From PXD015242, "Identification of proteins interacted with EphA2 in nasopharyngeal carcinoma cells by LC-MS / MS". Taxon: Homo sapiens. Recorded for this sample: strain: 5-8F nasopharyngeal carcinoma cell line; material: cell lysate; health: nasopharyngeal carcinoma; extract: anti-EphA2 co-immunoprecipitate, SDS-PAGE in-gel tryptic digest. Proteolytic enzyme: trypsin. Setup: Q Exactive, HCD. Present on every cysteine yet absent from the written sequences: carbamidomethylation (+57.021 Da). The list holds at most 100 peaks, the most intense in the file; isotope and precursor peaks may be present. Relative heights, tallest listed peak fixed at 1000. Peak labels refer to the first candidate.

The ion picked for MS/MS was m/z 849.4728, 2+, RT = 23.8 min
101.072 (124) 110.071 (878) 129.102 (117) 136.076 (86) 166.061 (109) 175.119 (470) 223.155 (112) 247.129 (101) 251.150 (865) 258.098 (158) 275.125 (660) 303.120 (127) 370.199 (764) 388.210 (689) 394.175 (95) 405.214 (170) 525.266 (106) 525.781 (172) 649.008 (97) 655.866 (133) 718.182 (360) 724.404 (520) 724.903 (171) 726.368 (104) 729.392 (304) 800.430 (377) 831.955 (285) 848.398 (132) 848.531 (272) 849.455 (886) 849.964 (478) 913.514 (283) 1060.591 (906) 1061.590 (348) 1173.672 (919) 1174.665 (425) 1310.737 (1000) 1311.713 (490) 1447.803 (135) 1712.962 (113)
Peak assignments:
101.07  immonium Q
110.07  immonium H
175.12  y1
223.16  a2
247.13  internal HH-CO
251.15  b2
275.13  internal HH
370.20  b3-H2O
388.21  b3
525.27  b4
655.87  y11²⁺
724.40  y12²⁺
724.90  y12²⁺+i
729.39  y6
800.43  y7
913.51  y8
1060.59  y9
1061.59  y9+i
1173.67  y10
1174.67  y10+i
1310.74  y11
1447.80  y12
Proposed peptide: LHHHLFLAGLQQQR 0.99
Mass error: +2.2 ppm | Bond coverage: 8 of 13 | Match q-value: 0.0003 | Source protein: Histone deacetylase 7 (HDAC7, Q8WUI4) | Protein's organism: Homo sapiens